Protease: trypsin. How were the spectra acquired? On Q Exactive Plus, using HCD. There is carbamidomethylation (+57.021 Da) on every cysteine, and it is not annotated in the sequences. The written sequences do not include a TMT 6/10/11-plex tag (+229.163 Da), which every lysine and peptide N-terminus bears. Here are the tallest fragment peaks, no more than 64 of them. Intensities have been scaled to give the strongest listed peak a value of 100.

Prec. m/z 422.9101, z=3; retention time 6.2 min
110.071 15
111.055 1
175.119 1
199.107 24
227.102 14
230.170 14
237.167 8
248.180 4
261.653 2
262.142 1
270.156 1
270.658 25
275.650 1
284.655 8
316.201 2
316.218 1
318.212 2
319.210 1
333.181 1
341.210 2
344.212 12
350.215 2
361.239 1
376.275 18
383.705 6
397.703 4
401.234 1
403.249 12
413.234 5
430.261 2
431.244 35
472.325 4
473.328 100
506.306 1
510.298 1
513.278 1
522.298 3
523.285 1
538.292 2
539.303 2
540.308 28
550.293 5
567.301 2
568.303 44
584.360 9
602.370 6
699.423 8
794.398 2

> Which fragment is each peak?
110.07 (immonium H), 199.11 (internal PE-CO), 227.10 (internal PE), 230.17 (whole tag), 237.17 (y2²⁺), 275.65 (b3-H2O²⁺), 284.66 (b3²⁺), 316.22 (a1), 333.18 (b4²⁺), 341.21 (y4-H2O²⁺), 344.21 (b1), 350.22 (y4²⁺), 376.28 (y1), 397.70 (b5²⁺), 403.25 (a2), 413.23 (b2-H2O), 431.24 (b2), 473.33 (y2), 540.31 (a3), 550.29 (b3-H2O), 568.30 (b3), 584.36 (y3-H2O), 602.37 (y3), 699.42 (y4), 794.40 (b5)

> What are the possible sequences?
NSHPEPK
Posterior probability: 99%
Other contenders: nothing close